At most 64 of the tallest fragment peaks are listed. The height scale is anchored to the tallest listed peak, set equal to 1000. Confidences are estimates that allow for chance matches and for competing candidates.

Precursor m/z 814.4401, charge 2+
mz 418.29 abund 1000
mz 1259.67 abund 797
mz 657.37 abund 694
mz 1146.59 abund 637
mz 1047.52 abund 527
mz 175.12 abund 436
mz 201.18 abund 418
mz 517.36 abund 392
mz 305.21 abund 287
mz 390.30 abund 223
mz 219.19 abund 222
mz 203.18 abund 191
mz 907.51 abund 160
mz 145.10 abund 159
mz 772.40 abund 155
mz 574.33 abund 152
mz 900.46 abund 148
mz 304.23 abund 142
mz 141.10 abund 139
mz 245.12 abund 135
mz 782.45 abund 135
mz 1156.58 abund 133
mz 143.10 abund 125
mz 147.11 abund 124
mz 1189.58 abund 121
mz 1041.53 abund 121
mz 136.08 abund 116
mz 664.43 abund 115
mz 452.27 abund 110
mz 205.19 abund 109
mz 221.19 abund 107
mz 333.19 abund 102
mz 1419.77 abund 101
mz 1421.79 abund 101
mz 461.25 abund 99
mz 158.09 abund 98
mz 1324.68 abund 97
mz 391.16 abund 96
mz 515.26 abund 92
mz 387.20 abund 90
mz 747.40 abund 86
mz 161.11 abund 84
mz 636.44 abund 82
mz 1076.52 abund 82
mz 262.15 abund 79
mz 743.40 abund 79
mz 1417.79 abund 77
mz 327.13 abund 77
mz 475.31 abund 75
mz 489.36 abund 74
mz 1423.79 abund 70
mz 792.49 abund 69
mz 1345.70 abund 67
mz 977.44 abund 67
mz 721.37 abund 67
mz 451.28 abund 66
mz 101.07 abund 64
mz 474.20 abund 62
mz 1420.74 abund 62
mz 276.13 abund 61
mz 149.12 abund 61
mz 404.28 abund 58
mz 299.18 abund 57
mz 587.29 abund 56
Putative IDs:
* (+304.21)-LVFQDM(+15.99)LQASR 0.99
Modified residues: an iTRAQ 8-plex tag on the N-terminus and oxidation on M6
Molecular formula: C64[13C]7H118N19[15N]O21S
Calculated monoisotopic mass: 1626.8706 Da
Intensity explained: 55%
Measured neutral mass: 1626.866 Da
Assigned peaks:
b1 418.29
y6-CH4SO 657.37
y10-CH4SO 1146.59
y9-CH4SO 1047.52
y1 175.12
b2 517.36
whole tag 305.21
a1 390.30
b5 907.51
y7-CH4SO 772.40
y5 574.33
y8-CH4SO 900.46
y2-NH3 245.12
prec-CH4SO++ 782.45
b3 664.43
y3 333.19
y4 461.25
y1-NH3 158.09
internal-FQD 391.16
a3 636.44
y2 262.15
a2 489.36
b4 792.49
y6 721.37
imm Q 101.07

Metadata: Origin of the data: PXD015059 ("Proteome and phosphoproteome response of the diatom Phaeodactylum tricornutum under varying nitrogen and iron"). The analysed material came from Phaeodactylum tricornutum. Sample conditions: material: cells. For digestion, trypsin was used. Data were collected on LTQ Orbitrap Velos.